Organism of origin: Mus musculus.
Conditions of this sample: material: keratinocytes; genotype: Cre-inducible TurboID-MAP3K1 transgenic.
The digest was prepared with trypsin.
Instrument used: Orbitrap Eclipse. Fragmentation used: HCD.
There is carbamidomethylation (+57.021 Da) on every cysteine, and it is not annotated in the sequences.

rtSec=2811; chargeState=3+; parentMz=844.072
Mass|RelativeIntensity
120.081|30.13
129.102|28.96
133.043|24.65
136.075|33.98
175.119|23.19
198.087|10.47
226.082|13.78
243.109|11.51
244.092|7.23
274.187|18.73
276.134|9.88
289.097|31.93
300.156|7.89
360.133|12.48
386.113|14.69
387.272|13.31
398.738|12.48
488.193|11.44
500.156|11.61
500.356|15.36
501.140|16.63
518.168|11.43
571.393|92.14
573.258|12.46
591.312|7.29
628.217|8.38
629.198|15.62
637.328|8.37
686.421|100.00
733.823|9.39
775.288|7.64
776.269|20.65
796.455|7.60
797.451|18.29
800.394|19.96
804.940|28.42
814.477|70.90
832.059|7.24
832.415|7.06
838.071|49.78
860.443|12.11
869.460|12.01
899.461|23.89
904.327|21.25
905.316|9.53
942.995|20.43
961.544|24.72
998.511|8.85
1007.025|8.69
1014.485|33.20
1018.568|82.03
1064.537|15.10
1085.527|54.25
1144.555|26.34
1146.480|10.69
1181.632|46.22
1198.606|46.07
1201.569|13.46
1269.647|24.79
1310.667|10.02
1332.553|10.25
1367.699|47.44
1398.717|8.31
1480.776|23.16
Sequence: QNCDQFEKLGEYGFQN(+0.98)ALIVR - 99%
Mods: deamidation on N16
Calculated mass: 2529.1958 Da
Share of listed intensity explained: 74%
Cleavages seen: 20 of 20
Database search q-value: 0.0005
Protein's organism: Bos taurus
Measured neutral mass: 2529.194 Da
What each peak is:
ion	m/z
y6	686.421
y5	571.393
y9	1018.568
y7	814.477
precursor-H2O³⁺	838.071
y12	1367.699
y10	1181.632
immonium Y	136.075
immonium F	120.081
y14²⁺	804.940
y19²⁺	1144.555
y8	961.544
immonium C(cam)	133.043
y1	175.119
y13	1480.776
b7-H2O	904.327
b6-NH3	776.269
y16²⁺	942.995
y2	274.187
y7-NH3	797.451
b4-NH3	501.140
b5-NH3	629.198
y4	500.356
y18²⁺	1064.537
b3-NH3	386.113
b2-NH3	226.082
y20²⁺	1201.569
y3	387.272
b9-H2O²⁺	573.258
y15²⁺	869.460
b4-H2O	500.156
b2	243.109
b4	518.168
b9-NH3	1146.480
b11-NH3	1332.553
y11	1310.667
internal QF	276.134
b7-NH3	905.316
y17-NH3²⁺	998.511
y17²⁺	1007.025
b5-H2O	628.217
internal LGE	300.156
b6-H2O	775.288
internal DQ	244.092